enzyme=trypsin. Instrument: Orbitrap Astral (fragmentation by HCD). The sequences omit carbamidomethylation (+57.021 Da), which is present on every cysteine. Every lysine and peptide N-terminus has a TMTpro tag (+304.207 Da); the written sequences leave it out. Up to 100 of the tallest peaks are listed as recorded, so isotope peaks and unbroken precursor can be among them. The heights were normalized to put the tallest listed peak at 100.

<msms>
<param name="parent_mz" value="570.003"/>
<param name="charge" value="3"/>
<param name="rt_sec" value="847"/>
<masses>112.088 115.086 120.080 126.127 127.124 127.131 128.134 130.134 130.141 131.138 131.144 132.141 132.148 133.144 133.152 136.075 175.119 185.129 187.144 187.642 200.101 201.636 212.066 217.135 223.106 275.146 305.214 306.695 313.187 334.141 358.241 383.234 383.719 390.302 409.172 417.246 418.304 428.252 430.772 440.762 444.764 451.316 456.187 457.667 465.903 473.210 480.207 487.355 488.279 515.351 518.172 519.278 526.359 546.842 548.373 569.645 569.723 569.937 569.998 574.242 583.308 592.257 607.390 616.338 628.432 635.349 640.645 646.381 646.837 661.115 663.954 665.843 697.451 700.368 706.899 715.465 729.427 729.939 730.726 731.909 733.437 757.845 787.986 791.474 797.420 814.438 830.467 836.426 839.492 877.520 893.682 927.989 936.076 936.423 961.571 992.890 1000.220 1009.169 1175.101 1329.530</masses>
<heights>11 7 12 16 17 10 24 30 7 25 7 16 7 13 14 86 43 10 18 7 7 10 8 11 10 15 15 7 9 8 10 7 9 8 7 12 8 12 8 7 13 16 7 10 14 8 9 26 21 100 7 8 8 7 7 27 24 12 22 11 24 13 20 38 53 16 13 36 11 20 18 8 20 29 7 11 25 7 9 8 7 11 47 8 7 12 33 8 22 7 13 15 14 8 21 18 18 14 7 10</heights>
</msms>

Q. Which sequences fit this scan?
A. {"PLISYTLQALER": "99%"}

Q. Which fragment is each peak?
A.
112.088,immonium R-NH3
126.127,reporter ion
127.124,reporter ion
127.131,reporter ion
128.134,reporter ion
130.134,reporter ion
130.141,reporter ion
131.138,reporter ion
131.144,reporter ion
132.141,reporter ion
132.148,reporter ion
133.144,reporter ion
133.152,reporter ion
136.075,immonium Y
175.119,y1
305.214,cleaved tag
313.187,internal-LQA
417.246,y3
487.355,a2
488.279,y4
515.351,b2
569.998,prec+++
616.338,y5
628.432,b3
697.451,b4-H2O
715.465,b4
729.427,y6
830.467,y7
961.571,b6-H2O

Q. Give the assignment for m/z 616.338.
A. You are looking at y5 at m/z 616.338, which corresponds to the last 5 residues (QALER), charge 1+.

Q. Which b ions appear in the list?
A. b2, b3 and b4.

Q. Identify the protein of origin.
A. D-ribitol-5-phosphate cytidylyltransferase (CRPPA, A4D126), residues 75 to 86.

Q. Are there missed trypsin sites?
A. None present.